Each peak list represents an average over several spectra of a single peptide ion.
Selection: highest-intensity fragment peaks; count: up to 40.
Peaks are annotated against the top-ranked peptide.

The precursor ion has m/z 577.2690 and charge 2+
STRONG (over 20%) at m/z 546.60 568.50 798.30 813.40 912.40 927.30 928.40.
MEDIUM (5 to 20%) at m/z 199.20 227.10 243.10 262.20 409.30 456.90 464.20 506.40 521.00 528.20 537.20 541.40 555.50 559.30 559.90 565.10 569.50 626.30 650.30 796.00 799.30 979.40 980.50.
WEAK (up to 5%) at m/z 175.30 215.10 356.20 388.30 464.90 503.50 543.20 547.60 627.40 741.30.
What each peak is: 175.30 y1 | 199.20 a2 | 227.10 b2 | 262.20 y2 | 356.20 b3 | 409.30 y3 | 464.20 y8^2+ | 521.00 y9^2+ | 528.20 b5 | 568.50 parent-H2O^2+ | 626.30 y5 | 627.40 y5 isotope | 741.30 y6 | 798.30 y7 | 799.30 y7 isotope | 927.30 y8 | 928.40 y8 isotope | 979.40 b9 | 980.50 b9 isotope
Call: LLEGDGC[Carbamidomethyl]FSR
Confidence in the match: 0.99
Other candidates: none close
PTMs: carbamidomethylation on C7
Monoisotopic mass: 1152.5234 Da
Cleavages seen: 8 of 9

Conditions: Source species: Rattus norvegicus. For these spectra the fragmentation method was CID. Low-resolution MS/MS; allow 0.5 m/z on fragment masses.